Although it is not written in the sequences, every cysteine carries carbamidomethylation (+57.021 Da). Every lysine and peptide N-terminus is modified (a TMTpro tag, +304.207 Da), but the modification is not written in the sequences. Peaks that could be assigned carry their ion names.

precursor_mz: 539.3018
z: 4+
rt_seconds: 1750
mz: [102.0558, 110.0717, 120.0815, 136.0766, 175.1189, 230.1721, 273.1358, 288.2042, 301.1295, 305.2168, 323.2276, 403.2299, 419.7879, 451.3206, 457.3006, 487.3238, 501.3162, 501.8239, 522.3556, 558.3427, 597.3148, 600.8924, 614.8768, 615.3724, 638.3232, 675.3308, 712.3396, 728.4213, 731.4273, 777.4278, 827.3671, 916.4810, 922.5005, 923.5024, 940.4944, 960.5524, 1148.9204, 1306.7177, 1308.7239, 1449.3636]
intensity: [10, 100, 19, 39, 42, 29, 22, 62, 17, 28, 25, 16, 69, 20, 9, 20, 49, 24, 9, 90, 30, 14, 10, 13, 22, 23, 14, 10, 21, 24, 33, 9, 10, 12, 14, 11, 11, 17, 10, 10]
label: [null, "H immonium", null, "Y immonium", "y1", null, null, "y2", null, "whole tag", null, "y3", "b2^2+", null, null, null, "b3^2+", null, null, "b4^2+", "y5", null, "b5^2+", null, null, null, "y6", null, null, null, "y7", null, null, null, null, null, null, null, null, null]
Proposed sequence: TKYNLVDDGHDLR, probability 0.99
Modifications: only the fixed ones
Error: +2.5 ppm
Matched intensity: 57%
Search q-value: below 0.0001

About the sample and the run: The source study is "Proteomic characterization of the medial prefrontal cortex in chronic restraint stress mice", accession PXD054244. Sample organism: Mus musculus. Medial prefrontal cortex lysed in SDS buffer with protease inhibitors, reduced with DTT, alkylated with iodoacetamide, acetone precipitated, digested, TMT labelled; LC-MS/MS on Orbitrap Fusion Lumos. Sample details: material: medial prefrontal cortex. Protein cleavage by trypsin. Instrument for these spectra: Orbitrap Fusion Lumos.